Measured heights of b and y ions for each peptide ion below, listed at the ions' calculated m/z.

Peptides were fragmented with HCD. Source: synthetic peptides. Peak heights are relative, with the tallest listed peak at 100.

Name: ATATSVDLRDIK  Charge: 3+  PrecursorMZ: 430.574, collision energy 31
(147.113, 40) y1
(173.092, 49) b2
(260.197, 100) y2
(322.708, 17) y5^2+
(375.224, 2) y3
(380.222, 2) y6^2+
(429.756, 7) y7^2+
(473.272, 25) y8^2+
(523.796, 40) y9^2+
(531.325, 3) y4
(559.314, 39) y10^2+
(609.838, 7) y11^2+
(644.409, 18) y5
(759.436, 23) y6
(945.536, 19) y8
(1046.584, 4) y9

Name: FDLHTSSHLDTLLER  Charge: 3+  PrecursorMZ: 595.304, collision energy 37
(175.119, 46) y1
(263.103, 28) b2
(304.162, 8) y2
(376.187, 2) b3
(417.246, 21) y3
(463.212, 7) b8^2+
(498.777, 19) y8^2+
(513.246, 10) b4
(530.330, 19) y4
(542.293, 8) y9^2+
(577.267, 8) b10^2+
(585.809, 5) y10^2+
(614.293, 8) b5
(627.791, 3) b11^2+
(631.377, 71) y5
(636.333, 20) y11^2+
(701.325, 3) b6
(704.863, 9) y12^2+
(746.404, 100) y6
(788.357, 10) b7
(818.918, 3) y14^2+
(859.488, 57) y7
(925.416, 4) b8
(996.547, 8) y8
(1083.579, 7) y9
(1170.611, 14) y10
(1271.659, 11) y11

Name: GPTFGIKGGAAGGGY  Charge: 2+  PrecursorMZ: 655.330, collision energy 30
(155.081, 32) b2
(182.081, 100) y1
(239.103, 83) y2
(256.129, 51) b3
(296.124, 20) y3
(351.203, 2) b7^2+
(353.146, 24) y4
(403.198, 11) b4
(424.183, 14) y5
(460.219, 6) b5
(495.220, 4) y6
(527.769, 3) y12^2+
(536.283, 3) b13^2+
(552.241, 2) y7
(564.793, 6) b14^2+
(573.303, 17) b6
(609.263, 12) y8
(626.820, 8) y14^2+
(701.398, 7) b7
(737.358, 41) y9
(758.420, 6) b8
(815.441, 7) b9
(850.442, 18) y10
(886.478, 19) b10
(907.463, 74) y11
(957.515, 34) b11
(1014.537, 21) b12
(1054.532, 42) y12
(1071.558, 27) b13
(1128.580, 25) b14
(1155.579, 23) y13

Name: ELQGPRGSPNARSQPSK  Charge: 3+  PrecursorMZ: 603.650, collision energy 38
(147.113, 39) y1
(234.145, 14) y2
(243.134, 9) b2
(331.198, 40) y3
(371.193, 3) b3
(492.765, 6) y9^2+
(546.288, 9) y5
(564.791, 3) y11^2+
(632.331, 13) b12^2+
(675.847, 23) b13^2+
(691.368, 7) y13^2+
(719.879, 69) y14^2+
(739.877, 100) b14^2+
(773.426, 5) y7
(783.908, 67) y15^2+
(825.421, 9) b8
(831.919, 37) b16^2+
(840.450, 22) y16^2+
(887.469, 3) y8
(984.522, 7) y9
(1036.517, 4) b10
(1128.576, 4) y11

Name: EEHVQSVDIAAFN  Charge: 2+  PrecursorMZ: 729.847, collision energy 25
(133.061, 6) y1
(280.129, 37) y2
(351.166, 9) y3
(396.151, 2) b3
(422.203, 5) y4
(462.707, 13) b8^2+
(495.220, 6) b4
(519.249, 51) b9^2+
(535.287, 1) y5
(554.767, 100) b10^2+
(590.286, 40) b11^2+
(623.278, 9) b5
(650.314, 1) y6
(663.820, 4) b12^2+
(710.310, 4) b6
(809.379, 10) b7
(924.406, 33) b8
(1037.490, 35) b9
(1108.527, 43) b10
(1179.564, 59) b11
(1326.632, 1) b12